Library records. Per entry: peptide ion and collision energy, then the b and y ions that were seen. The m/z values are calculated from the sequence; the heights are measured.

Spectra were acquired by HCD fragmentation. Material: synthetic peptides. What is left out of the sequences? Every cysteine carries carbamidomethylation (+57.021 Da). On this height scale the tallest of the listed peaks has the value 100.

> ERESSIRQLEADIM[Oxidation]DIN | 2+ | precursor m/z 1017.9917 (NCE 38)
707.850 Th / 100.0 b12++
986.501 Th / 18.0 b8+
614.818 Th / 17.0 b10++
895.423 Th / 10.0 b15++
286.151 Th / 7.0 b2+
133.061 Th / 5.0 y1+
702.342 Th / 5.0 b6+
415.194 Th / 4.0 b3+
550.296 Th / 4.0 b9++
650.336 Th / 4.0 b11++
764.392 Th / 4.0 b13++
246.145 Th / 3.0 y2+
493.754 Th / 3.0 b8++
589.258 Th / 3.0 b5+
502.226 Th / 2.0 b4+
858.443 Th / 2.0 b7+

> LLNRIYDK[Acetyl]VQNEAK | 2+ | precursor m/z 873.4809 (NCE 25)
888.494 Th / 100.0 b7+
858.468 Th / 93.0 y7+
764.910 Th / 38.0 b12++
1157.668 Th / 34.0 b9+
1528.812 Th / 27.0 b12+
218.150 Th / 24.0 y2+
589.294 Th / 19.0 y5+
1058.599 Th / 19.0 b8+
1285.726 Th / 19.0 b10+
461.235 Th / 14.0 y4+
1599.849 Th / 14.0 b13+
147.113 Th / 13.0 y1+
773.467 Th / 9.0 b6+
973.495 Th / 9.0 y8+
700.388 Th / 8.0 b11++
800.428 Th / 8.0 b13++
1136.558 Th / 8.0 y9+
1399.769 Th / 8.0 b11+
347.193 Th / 7.0 y3+
688.362 Th / 7.0 y6+
610.404 Th / 6.0 b5+
529.803 Th / 3.0 b8++
760.397 Th / 3.0 y12++
497.319 Th / 2.0 b4+
643.367 Th / 2.0 b10++

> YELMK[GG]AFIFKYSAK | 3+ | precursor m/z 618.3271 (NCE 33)
293.113 Th / 100.0 b2+
780.934 Th / 62.0 y12++
724.392 Th / 59.0 y11++
658.872 Th / 58.0 y10++
743.409 Th / 58.0 y6+
1074.598 Th / 48.0 y9+
1003.561 Th / 37.0 y8+
856.493 Th / 35.0 y7+
468.245 Th / 32.0 y4+
596.340 Th / 26.0 y5+
147.113 Th / 20.0 y1+
406.197 Th / 19.0 b3+
845.455 Th / 19.0 y13++
305.182 Th / 18.0 y3+
1316.736 Th / 11.0 y10+
218.150 Th / 10.0 y2+
502.284 Th / 7.0 y8++
428.750 Th / 5.0 y7++
537.803 Th / 5.0 y9++
850.413 Th / 5.0 b6+
997.481 Th / 5.0 b7+
372.208 Th / 4.0 y6++
537.238 Th / 2.0 b4+

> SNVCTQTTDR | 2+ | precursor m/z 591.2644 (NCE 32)
202.082 Th / 100.0 b2+
881.378 Th / 100.0 y7+
721.348 Th / 61.0 y6+
980.447 Th / 30.0 y8+
301.151 Th / 27.0 b3+
492.241 Th / 20.0 y4+
620.300 Th / 16.0 y5+
175.119 Th / 15.0 y1+
391.194 Th / 11.0 y3+
290.146 Th / 5.0 y2+
441.193 Th / 4.0 y7++
490.727 Th / 2.0 y8++

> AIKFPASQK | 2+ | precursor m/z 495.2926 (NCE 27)
677.362 Th / 100.0 y6+
530.293 Th / 99.0 y5+
403.232 Th / 98.0 y7++
805.457 Th / 84.0 y7+
460.292 Th / 36.0 b4+
185.128 Th / 16.0 b2+
459.774 Th / 15.0 y8++
147.113 Th / 10.0 y1+
313.223 Th / 10.0 b3+
362.203 Th / 5.0 y3+
433.241 Th / 5.0 y4+
843.472 Th / 4.0 b8+
275.171 Th / 3.0 y2+
628.382 Th / 3.0 b6+
715.414 Th / 2.0 b7+
265.650 Th / 1.0 y5++

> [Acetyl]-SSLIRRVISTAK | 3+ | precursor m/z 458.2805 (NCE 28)
613.864 Th / 100.0 b11++
578.346 Th / 34.0 b10++
147.113 Th / 25.0 y1+
378.230 Th / 5.0 b6++
527.822 Th / 4.0 b9++
218.150 Th / 3.0 y2+
406.230 Th / 2.0 y4+
519.314 Th / 2.0 y5+
599.351 Th / 2.0 b5+
618.382 Th / 2.0 y6+
330.166 Th / 1.0 b3+
387.745 Th / 1.0 y7++
484.306 Th / 1.0 b8++

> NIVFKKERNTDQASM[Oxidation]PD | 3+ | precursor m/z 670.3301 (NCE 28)
231.098 Th / 100.0 y2+
889.946 Th / 76.0 b15++
816.429 Th / 13.0 b14++
228.134 Th / 8.0 b2+
772.913 Th / 8.0 b13++
891.428 Th / 5.0 y15++
327.203 Th / 4.0 b3+
673.365 Th / 3.0 b11++
737.394 Th / 3.0 b12++
378.133 Th / 2.0 y3+
841.894 Th / 1.0 y14++

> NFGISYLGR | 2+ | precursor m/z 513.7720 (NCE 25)
765.425 Th / 100.0 y7+
595.320 Th / 63.0 y5+
262.119 Th / 35.0 b2+
319.140 Th / 27.0 b3+
708.404 Th / 15.0 y6+
508.288 Th / 10.0 y4+
456.751 Th / 6.0 y8++
432.224 Th / 5.0 b4+
232.140 Th / 4.0 y2+
345.224 Th / 4.0 y3+
912.494 Th / 2.0 y8+
354.706 Th / 1.0 y6++

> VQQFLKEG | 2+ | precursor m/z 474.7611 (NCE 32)
333.177 Th / 100.0 y3+
228.134 Th / 93.0 b2+
721.388 Th / 51.0 y6+
593.329 Th / 42.0 y5+
446.261 Th / 41.0 y4+
356.193 Th / 21.0 b3+
849.446 Th / 11.0 y7+
503.261 Th / 8.0 b4+
205.082 Th / 6.0 y2+
297.168 Th / 4.0 y5++
425.227 Th / 4.0 y7++
616.345 Th / 3.0 b5+

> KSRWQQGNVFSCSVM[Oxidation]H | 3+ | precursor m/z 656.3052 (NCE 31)
156.077 Th / 100.0 y1+
493.252 Th / 67.0 b8++
542.786 Th / 47.0 b9++
736.275 Th / 46.0 y6+
883.344 Th / 41.0 y7+
303.112 Th / 38.0 y2+
649.243 Th / 17.0 y5+
489.213 Th / 15.0 y4+
616.320 Th / 15.0 b10++
985.496 Th / 15.0 b8+
686.373 Th / 11.0 b5+
407.720 Th / 10.0 b6++
436.230 Th / 10.0 b7++
402.181 Th / 9.0 y3+
442.175 Th / 8.0 y7++
1084.565 Th / 8.0 b9+
783.368 Th / 7.0 b13++
814.432 Th / 7.0 b6+
871.453 Th / 7.0 b7+
982.412 Th / 7.0 y8+
343.690 Th / 5.0 b5++
659.836 Th / 5.0 b11++
372.235 Th / 4.0 b3+
832.902 Th / 4.0 b14++
906.419 Th / 4.0 b15++
919.907 Th / 4.0 y15++
325.125 Th / 3.0 y5++
368.641 Th / 3.0 y6++
1231.633 Th / 3.0 b10+
739.852 Th / 2.0 b12++
1153.476 Th / 2.0 y10+
1318.665 Th / 2.0 b11+

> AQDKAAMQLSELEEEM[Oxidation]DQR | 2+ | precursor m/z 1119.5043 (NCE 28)
303.178 Th / 100.0 y2+
962.443 Th / 64.7 y16++
1281.526 Th / 52.9 y10+
585.299 Th / 50.0 b6+
957.482 Th / 47.1 b9+
514.262 Th / 44.1 b5+
716.340 Th / 32.3 b7+
1394.610 Th / 32.3 y11+
823.325 Th / 29.4 y6+
952.368 Th / 29.4 y7+
1065.452 Th / 29.4 y8+
1019.956 Th / 26.5 y17++
694.282 Th / 23.5 y5+
844.398 Th / 23.5 b8+
443.225 Th / 20.6 b4+
1194.494 Th / 20.6 y9+
1044.514 Th / 17.7 b10+
1522.669 Th / 17.7 y12+
1653.709 Th / 17.7 y13+
175.119 Th / 14.7 y1+
200.103 Th / 14.7 b2+
315.130 Th / 14.7 b3+
1173.557 Th / 14.7 b11+
1286.641 Th / 14.7 b12+
1724.747 Th / 11.8 y14+
565.240 Th / 8.8 y4+
1415.683 Th / 8.8 b13+
418.204 Th / 5.9 y3+
1544.726 Th / 5.9 b14+
1795.784 Th / 5.9 y15+

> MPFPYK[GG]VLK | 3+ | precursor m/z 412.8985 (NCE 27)
861.519 Th / 100.0 y6+
431.263 Th / 53.0 y6++
147.113 Th / 47.0 y1+
260.197 Th / 37.0 y2+
359.265 Th / 37.0 y3+
376.169 Th / 37.0 b3+
601.403 Th / 29.0 y4+
553.324 Th / 28.0 y8++
504.797 Th / 16.0 y7++
473.222 Th / 14.0 b4+
764.466 Th / 12.0 y5+
229.101 Th / 11.0 b2+
636.285 Th / 8.0 b5+
1008.588 Th / 8.0 y7+
878.423 Th / 5.0 b6+
977.491 Th / 4.0 b7+
439.715 Th / 3.0 b6++

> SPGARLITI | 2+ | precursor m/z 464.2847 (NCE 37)
743.477 Th / 100.0 y7+
233.150 Th / 34.0 y2+
132.102 Th / 31.0 y1+
582.336 Th / 26.0 b6+
469.252 Th / 24.0 b5+
695.420 Th / 16.0 b7+
185.092 Th / 15.0 b2+
840.530 Th / 11.0 y8+
686.456 Th / 10.0 y6+
420.769 Th / 8.0 y8++
796.468 Th / 6.0 b8+
242.114 Th / 5.0 b3+
291.672 Th / 4.0 b6++
615.419 Th / 4.0 y5+
235.130 Th / 3.0 b5++
313.151 Th / 2.0 b4+

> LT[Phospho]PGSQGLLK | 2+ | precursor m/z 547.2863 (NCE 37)
799.467 Th / 100.0 y8+
702.414 Th / 90.0 y7+
400.237 Th / 62.0 y8++
147.113 Th / 27.0 y1+
295.105 Th / 23.0 b2+
645.393 Th / 22.0 y6+
430.302 Th / 20.0 y4+
260.197 Th / 18.0 y2+
558.361 Th / 7.0 y5+
392.158 Th / 5.0 b3+
373.281 Th / 4.0 y3+